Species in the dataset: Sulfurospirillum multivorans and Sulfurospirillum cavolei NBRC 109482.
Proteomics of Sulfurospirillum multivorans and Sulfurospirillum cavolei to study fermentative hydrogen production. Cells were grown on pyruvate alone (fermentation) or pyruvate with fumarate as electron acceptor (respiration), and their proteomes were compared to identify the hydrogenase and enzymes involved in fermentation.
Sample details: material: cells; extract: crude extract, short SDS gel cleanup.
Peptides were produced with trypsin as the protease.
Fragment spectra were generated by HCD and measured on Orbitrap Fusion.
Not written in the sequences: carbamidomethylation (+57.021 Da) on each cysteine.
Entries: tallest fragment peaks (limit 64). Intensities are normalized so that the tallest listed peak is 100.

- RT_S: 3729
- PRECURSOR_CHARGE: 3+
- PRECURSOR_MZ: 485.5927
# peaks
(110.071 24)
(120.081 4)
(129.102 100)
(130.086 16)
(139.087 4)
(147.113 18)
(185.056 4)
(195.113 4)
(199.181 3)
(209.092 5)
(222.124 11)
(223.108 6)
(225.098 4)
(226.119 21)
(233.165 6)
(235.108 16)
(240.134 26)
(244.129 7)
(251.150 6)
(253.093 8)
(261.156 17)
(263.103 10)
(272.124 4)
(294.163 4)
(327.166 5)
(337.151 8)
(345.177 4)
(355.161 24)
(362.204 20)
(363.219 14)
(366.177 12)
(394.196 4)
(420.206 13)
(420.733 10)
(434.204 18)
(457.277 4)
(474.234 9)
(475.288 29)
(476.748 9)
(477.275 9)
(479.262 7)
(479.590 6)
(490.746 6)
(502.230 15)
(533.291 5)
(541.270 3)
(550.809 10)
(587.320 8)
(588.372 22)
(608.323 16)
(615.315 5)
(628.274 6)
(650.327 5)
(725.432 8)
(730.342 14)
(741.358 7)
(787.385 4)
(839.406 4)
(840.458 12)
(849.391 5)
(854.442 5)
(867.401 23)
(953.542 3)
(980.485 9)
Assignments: 147.11 y1 | 261.16 y2 | 362.20 y3 | 475.29 y4 | 588.37 y5 | 725.43 y6 | 363.22 y6 2+ | 840.46 y7 | 420.73 y7 2+ | 953.54 y8 | 477.28 y8 2+ | 550.81 y9 2+ | 608.32 y10 2+ | 240.13 b2 | 355.16 b3 | 502.23 b4 | 615.32 b5 | 730.34 b6 | 867.40 b7 | 434.20 b7 2+ | 980.49 b8 | 490.75 b8 2+ | 129.10 y1-H2O | 130.09 y1-NH3 | 244.13 y2-NH3 | 345.18 y3-NH3 | 457.28 y4-H2O | 222.12 b2-H2O | 223.11 b2-NH3 | 337.15 b3-H2O | 849.39 b7-H2O | 327.17 a3 | 474.23 a4 | 587.32 a5 | 839.41 a7 | 479.59 precursor-H2O 3+ | 225.10 internal DH-CO | 235.11 internal DF-CO | 251.15 internal HL | 253.09 internal DH | 263.10 internal DF | 366.18 internal IDH | 479.26 internal IDHL | 110.07 imm(H) | 120.08 imm(F)
Best match: (pyro)-QKDFIDHLLTNK - 99%
Mods: cyclisation to pyroglutamate on the N-terminus
Calculated monoisotopic mass: 1453.7565 Da
Error: -0.2 ppm
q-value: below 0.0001
Protein match: Fumarate reductase flavoprotein subunit (frdA, A0AA86AJI6)
Location: 452-463
Protein's organism: Sulfurospirillum multivorans
Neutral mass: 1453.756 Da